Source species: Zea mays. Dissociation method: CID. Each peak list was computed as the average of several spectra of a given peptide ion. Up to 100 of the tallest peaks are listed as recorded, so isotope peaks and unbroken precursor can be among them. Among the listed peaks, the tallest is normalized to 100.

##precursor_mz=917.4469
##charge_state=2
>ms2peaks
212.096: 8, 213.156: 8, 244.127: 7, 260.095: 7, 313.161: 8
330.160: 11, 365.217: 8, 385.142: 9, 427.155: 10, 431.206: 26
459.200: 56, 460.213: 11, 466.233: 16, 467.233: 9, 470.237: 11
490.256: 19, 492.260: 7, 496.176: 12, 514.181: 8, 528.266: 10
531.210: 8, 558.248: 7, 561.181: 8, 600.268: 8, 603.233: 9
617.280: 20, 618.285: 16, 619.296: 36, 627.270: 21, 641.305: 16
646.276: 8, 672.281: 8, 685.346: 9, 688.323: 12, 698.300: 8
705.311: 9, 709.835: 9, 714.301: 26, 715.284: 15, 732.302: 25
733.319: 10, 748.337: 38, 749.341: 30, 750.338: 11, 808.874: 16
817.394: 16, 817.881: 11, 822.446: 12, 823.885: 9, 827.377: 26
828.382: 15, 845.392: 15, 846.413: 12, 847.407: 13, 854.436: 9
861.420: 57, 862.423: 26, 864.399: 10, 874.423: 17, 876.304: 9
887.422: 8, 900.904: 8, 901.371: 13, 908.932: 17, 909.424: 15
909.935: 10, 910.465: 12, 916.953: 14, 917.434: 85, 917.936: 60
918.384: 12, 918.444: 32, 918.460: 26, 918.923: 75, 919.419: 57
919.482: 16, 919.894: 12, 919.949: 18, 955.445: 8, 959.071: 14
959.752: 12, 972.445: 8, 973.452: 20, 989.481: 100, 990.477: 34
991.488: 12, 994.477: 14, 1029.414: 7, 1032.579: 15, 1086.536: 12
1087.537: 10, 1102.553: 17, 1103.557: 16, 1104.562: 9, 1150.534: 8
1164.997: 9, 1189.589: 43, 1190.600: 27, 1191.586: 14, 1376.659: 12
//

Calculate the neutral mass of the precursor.
1832.879 Da. Working: subtract the proton mass 1.00728 from the m/z, then multiply by 2.

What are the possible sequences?
SLEEWSIQIEEANSAK (confident)

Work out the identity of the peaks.
y5 490.256; y6 619.296; y7 748.337; y8 861.420; y8²⁺ 431.206; y9 989.481; y10 1102.553; y11 1189.589; y12²⁺ 688.323; y14²⁺ 817.394; b3 330.160; b4 459.200; b6 732.302; b7 845.392; b8 973.452; b9 1086.536; y9-NH3 972.445; y14-NH3²⁺ 808.874; b5-H2O 627.270; b6-H2O 714.301; b7-H2O 827.377; b8-H2O 955.445; p-NH3²⁺ 908.932; p²⁺ 917.434; internal LEEW 558.248; y7 iso1 749.341; y7 iso2 750.338; b7-H2O iso1 828.382; y8 iso1 862.423; p-NH3²⁺ iso1 909.424; p-NH3²⁺ iso2 909.935; p²⁺ iso1 917.936; p²⁺ iso2 918.444; y9 iso1 990.477; y9 iso2 991.488; b9 iso1 1087.537; y10 iso1 1103.557; y10 iso2 1104.562; y11 iso1 1190.600; y11 iso2 1191.586